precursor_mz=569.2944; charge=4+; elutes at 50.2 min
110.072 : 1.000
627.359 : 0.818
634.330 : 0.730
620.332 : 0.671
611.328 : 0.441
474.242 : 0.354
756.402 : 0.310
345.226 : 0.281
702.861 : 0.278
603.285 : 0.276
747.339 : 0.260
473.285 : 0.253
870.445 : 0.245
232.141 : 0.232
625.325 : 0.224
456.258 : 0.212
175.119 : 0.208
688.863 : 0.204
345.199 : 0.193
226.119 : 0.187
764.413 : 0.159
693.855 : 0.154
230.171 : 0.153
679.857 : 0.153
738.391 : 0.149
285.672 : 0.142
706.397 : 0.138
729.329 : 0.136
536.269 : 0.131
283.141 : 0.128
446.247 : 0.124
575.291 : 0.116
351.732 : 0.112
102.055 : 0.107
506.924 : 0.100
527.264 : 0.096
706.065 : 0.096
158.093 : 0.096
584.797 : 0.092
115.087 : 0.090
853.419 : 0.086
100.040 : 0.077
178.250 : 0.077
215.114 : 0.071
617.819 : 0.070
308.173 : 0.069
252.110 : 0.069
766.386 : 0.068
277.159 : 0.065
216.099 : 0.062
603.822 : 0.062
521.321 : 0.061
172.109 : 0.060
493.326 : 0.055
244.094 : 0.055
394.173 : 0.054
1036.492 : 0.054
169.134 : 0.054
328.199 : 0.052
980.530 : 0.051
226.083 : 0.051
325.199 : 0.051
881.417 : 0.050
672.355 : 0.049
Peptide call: unidentified
Precursor neutral mass: 2273.148 Da

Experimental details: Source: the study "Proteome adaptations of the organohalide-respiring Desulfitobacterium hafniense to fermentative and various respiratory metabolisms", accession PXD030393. The specimen is from Desulfitobacterium hafniense DCB-2. Cell pellets sonicated, SDS-solubilised, FASP digestion with Lys-C/trypsin, TMT10plex labelling, pooled, OFF-Gel fractionation into 12 fractions; nano RP C18 LC on Orbitrap Fusion Lumos, top-speed DDA with HCD. The proteins were cleaved with trypsin. The mass spectrometer used was Orbitrap Fusion Lumos, with HCD as the fragmentation method.